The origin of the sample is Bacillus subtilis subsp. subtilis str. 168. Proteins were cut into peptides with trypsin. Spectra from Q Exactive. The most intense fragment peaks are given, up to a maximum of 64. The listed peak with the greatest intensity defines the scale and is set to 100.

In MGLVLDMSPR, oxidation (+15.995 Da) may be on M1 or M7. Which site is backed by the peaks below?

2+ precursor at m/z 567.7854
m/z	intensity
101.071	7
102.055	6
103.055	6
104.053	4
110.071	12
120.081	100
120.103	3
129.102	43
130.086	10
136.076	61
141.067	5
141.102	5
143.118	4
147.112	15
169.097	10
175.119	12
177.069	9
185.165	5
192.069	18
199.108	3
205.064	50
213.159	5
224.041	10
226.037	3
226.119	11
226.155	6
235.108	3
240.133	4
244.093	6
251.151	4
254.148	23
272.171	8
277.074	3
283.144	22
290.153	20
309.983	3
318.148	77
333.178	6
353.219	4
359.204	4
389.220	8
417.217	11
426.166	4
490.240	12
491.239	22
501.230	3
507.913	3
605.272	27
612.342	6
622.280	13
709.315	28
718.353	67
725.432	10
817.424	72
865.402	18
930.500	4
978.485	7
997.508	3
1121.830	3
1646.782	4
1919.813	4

The ion evidence from b3 at 318.148, y6 at 718.353 and y7 at 817.424 matches a modified M1 and not a modification on M7. The modification is located at M1, i.e. M[Oxidation]GLVLDMSPR.

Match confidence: 0.99
Peak identities: 104.053 -> immonium M; 141.067 -> b2-CH4SO; 175.119 -> y1; 177.069 -> a2; 185.165 -> internal LV-CO; 205.064 -> b2; 213.159 -> internal LV; 254.148 -> b3-CH4SO; 272.171 -> y2; 290.153 -> a3; 318.148 -> b3; 353.219 -> b4-CH4SO; 359.204 -> y3; 389.220 -> a4; 417.217 -> b4; 490.240 -> y4; 605.272 -> y5; 718.353 -> y6; 817.424 -> y7; 930.500 -> y8